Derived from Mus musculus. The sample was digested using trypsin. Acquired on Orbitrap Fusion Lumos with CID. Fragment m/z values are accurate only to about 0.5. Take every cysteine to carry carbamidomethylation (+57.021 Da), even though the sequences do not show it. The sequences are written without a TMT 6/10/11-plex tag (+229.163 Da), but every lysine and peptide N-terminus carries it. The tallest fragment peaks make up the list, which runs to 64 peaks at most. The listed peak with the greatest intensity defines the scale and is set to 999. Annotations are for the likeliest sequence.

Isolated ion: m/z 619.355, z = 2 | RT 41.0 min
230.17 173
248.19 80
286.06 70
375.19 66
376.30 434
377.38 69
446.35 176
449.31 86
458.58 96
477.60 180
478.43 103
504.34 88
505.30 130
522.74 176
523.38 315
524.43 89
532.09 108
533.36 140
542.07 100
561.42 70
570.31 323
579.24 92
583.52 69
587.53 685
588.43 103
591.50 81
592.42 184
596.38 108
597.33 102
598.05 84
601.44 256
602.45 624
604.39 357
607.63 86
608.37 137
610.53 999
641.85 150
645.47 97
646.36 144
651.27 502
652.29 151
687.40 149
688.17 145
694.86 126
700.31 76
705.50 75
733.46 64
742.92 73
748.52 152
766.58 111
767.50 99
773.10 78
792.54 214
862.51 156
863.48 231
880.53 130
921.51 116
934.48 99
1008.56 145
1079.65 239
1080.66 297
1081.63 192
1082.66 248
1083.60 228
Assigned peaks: 376.30 is y1 +K; 592.42 is y3 +SE; 792.54 is y5 +SL; 921.51 is y6 +E; 446.35 is b2 +SE; 533.36 is b3 +S; 646.36 is b4 +L; 733.46 is b5 +S; 862.51 is b6 +E; 505.30 is a3 or y2; 610.53 is precursor-H2O++; 377.38 is y1 iso1
Proposed peptide: SESLSEK
Probability: 99%
Modified residues: only the fixed ones; Molecular formula: C47[13C]8H94N10[15N]2O19; Explained intensity: 25%; Measured neutral mass: 1236.695 Da; Order not shown by the fragments: none